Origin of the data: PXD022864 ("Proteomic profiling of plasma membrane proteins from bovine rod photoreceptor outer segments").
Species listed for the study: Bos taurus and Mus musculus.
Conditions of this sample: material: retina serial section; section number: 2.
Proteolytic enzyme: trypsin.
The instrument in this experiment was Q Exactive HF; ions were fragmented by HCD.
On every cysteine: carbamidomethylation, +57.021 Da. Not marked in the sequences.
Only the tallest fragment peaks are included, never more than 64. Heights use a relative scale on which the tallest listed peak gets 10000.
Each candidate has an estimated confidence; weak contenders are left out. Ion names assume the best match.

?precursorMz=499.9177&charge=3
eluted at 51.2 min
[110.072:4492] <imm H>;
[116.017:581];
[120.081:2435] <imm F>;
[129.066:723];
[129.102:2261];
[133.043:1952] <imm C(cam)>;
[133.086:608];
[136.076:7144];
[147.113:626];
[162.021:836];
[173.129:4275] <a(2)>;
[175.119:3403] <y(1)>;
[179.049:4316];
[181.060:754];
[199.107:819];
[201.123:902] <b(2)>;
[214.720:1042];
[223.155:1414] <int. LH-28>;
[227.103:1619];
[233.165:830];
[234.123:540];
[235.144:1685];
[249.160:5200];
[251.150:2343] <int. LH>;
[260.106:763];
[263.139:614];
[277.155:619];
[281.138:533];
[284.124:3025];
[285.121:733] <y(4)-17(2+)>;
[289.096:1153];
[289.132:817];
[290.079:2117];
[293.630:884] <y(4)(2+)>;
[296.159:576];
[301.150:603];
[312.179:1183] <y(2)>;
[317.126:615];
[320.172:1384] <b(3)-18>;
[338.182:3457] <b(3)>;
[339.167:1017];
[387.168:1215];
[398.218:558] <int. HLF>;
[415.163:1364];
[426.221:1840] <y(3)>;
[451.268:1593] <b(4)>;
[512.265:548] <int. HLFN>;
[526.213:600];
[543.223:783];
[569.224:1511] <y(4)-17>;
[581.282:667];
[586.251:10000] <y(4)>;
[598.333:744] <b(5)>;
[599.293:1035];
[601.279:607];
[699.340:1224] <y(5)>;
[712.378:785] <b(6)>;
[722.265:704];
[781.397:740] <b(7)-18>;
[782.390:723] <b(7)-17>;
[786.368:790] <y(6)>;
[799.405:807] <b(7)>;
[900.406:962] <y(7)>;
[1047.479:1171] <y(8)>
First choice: SLHLFNSICNHR
P(correct): 99%
Error: +0.4 ppm
Explained intensity: 52%
Bonds covered: 10 of 11
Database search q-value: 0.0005
Measured neutral mass: 1496.731 Da